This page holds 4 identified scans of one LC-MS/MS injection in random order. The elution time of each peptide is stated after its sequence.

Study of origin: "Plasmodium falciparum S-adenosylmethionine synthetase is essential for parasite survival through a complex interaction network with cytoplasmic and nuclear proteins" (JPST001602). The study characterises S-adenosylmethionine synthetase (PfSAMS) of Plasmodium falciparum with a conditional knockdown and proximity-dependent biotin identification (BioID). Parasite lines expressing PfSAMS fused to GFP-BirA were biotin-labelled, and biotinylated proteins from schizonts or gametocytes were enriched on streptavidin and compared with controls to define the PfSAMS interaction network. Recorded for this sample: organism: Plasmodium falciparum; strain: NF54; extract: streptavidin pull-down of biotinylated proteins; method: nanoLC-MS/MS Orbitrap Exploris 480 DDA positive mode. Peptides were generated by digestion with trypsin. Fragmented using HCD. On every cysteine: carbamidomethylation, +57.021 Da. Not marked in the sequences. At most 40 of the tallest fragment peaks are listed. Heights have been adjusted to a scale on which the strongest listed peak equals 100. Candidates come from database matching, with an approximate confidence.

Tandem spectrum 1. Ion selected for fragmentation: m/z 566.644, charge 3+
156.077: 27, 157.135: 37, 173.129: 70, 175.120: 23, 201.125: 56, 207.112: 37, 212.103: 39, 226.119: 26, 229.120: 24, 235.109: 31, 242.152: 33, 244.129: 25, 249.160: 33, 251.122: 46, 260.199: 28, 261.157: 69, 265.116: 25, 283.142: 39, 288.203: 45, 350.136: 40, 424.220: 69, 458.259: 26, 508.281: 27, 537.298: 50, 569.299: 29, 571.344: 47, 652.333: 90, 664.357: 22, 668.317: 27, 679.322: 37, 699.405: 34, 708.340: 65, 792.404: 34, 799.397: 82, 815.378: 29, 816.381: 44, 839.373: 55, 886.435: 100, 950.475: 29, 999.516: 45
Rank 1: LKDTLQLSFDLYNK 99%
Annotation:
| m/z | ion |
|---|---|
| 261.157 | y2 |
| 424.220 | y3 |
| 537.298 | y4 |
| 652.333 | y5 |
| 799.397 | y6 |
| 886.435 | y7 |
| 999.516 | y8 |
| 458.259 | b4 |
| 571.344 | b5 |
| 699.405 | b6 |
| 244.129 | y2-NH3 |
| 350.136 | int SFD |
tR = 33.8 min

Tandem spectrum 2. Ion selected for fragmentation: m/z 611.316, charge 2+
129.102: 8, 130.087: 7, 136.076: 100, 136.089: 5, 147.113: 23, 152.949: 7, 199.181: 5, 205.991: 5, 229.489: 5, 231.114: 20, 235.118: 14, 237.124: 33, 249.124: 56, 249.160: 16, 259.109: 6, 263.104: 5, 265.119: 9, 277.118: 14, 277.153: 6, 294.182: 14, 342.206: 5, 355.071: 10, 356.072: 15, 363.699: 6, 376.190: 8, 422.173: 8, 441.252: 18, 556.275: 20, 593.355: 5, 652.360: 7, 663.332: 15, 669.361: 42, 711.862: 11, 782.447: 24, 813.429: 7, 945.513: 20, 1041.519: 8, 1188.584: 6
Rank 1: EFYIIDFFK 99%
Annotation:
| m/z | ion |
|---|---|
| 147.113 | y1 |
| 294.182 | y2 |
| 441.252 | y3 |
| 556.275 | y4 |
| 669.361 | y5 |
| 782.447 | y6 |
| 945.513 | y7 |
| 277.118 | b2 |
| 129.102 | y1-H2O |
| 130.087 | y1-NH3 |
| 277.153 | y2-NH3 |
| 259.109 | b2-H2O |
| 422.173 | b3-H2O |
| 249.124 | a2 |
| 263.104 | int DF |
| 342.206 | int IID |
| 376.190 | int IDF |
| 136.076 | Imm-Y |
tR = 45.4 min

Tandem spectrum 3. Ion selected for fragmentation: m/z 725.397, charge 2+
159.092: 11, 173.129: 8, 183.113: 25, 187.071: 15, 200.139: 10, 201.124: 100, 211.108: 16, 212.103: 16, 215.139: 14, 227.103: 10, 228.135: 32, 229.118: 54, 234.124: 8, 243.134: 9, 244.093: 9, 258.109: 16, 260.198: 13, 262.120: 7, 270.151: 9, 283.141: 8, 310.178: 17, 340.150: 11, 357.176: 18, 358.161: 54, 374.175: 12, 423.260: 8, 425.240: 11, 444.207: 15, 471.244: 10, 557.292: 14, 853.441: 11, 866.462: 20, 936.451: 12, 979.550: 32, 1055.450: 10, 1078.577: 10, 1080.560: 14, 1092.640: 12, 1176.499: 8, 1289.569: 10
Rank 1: DLEIINSELIYK 99%
Annotation:
| m/z | ion |
|---|---|
| 310.178 | y2 |
| 423.260 | y3 |
| 866.462 | y7 |
| 979.550 | y8 |
| 1092.640 | y9 |
| 229.118 | b2 |
| 358.161 | b3 |
| 471.244 | b4 |
| 211.108 | b2-H2O |
| 340.150 | b3-H2O |
| 201.124 | a2 |
| 200.139 | int IN-CO |
| 215.139 | int LE-CO |
| 228.135 | int IN |
| 243.134 | int LE |
| 444.207 | int INSE |
tR = 36.1 min

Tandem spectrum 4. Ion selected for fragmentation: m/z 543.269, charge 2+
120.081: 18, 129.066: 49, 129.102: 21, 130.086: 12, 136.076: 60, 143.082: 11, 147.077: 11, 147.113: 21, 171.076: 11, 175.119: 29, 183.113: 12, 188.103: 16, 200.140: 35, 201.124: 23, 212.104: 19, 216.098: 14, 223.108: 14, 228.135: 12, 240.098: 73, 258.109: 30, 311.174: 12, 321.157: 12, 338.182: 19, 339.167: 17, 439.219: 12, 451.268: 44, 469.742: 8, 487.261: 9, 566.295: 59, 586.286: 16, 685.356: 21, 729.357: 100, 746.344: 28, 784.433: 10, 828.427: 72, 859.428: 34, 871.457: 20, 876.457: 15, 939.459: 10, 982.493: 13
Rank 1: EQVYDIYR 99%
Annotation:
| m/z | ion |
|---|---|
| 175.119 | y1 |
| 338.182 | y2 |
| 451.268 | y3 |
| 566.295 | y4 |
| 729.357 | y5 |
| 828.427 | y6 |
| 258.109 | b2 |
| 321.157 | y2-NH3 |
| 939.459 | y7-NH3 |
| 469.742 | y7-H2O 2+ |
| 240.098 | b2-H2O |
| 339.167 | b3-H2O |
| 200.140 | int QV-CO |
| 228.135 | int QV |
| 136.076 | Imm-Y |
tR = 23.6 min